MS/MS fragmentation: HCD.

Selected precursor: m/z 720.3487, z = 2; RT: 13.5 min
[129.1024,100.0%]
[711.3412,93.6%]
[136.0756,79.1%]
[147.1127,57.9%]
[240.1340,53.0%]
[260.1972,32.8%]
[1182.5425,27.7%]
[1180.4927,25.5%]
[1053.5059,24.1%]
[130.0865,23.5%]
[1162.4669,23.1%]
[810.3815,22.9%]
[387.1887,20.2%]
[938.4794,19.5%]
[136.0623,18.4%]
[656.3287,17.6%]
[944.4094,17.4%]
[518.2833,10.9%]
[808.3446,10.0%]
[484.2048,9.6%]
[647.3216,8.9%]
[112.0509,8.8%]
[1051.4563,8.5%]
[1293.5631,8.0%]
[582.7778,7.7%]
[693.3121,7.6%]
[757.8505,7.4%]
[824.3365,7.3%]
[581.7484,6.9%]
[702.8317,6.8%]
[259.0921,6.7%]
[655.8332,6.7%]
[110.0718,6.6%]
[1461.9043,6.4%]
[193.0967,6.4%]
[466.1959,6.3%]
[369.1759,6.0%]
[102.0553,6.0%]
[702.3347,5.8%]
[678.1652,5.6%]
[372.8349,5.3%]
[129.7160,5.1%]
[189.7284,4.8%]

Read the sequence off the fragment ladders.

The neutral mass of the precursor (m/z 720.3487, 2+) is 1438.683 Da.

Starting from water plus a proton (19.018), the y series reads from the C-terminus:
y1 147.1127: +128.0949 = K
y2 260.1972: +113.0845 = L/I
y4 518.2833: +258.0861 = a mass that would fit E + E
y5 647.3216: +129.0383 = E
y6 810.3815: +163.0599 = Y
y7 938.4794: +128.0979 = K
y8 1053.5059: +115.0265 = D
y9 1182.5425: +129.0366 = E
Whole peptide (MH+) minus the last y ion: 257.15 = a gap, perhaps E + K, or R + T

For the b series, read from the N-terminus and start from a proton (1.007):
b ion 387.1887: +386.1814 = a gap of unknown composition
b ion 1051.4563: +664.2676 = a gap of unknown composition
b ion 1180.4927: +129.0364 = E
b ion 1293.5631: +113.0704 = L/I
Whole peptide (MH+, less water) minus the last b ion: 128.12 = K

Given the precursor mass, the b ion at 1051.4563 and the y ion at 518.2833 break bonds that are 129.04 apart: E

Combined: <gap 257.15>EDKYEEELK. These steps give only the mass of each gap. Each L may be isoleucine.

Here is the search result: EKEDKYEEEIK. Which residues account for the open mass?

257.15 Da is EK, whose residues add up to 257.138.
Calculated mass 1438.683 Da; observed 1438.683 Da.

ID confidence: 0.99
Peak annotations: 147.11 y1; 260.20 y2; 518.28 y4; 647.32 y5; 810.38 y6; 938.48 y7; 1053.51 y8; 1182.54 y9; 655.83 y10^2+; 387.19 b3; 1051.46 b8; 1180.49 b9; 1293.56 b10; 129.10 y1-H2O; 130.09 y1-NH3; 582.78 y9-H2O^2+; 240.13 b2-H2O; 369.18 b3-H2O; 484.20 b4-H2O; 1162.47 b9-H2O; 581.75 b9-H2O^2+; 102.06 a1; 711.34 p-H2O^2+; 259.09 int(EE); 136.08 immonium Y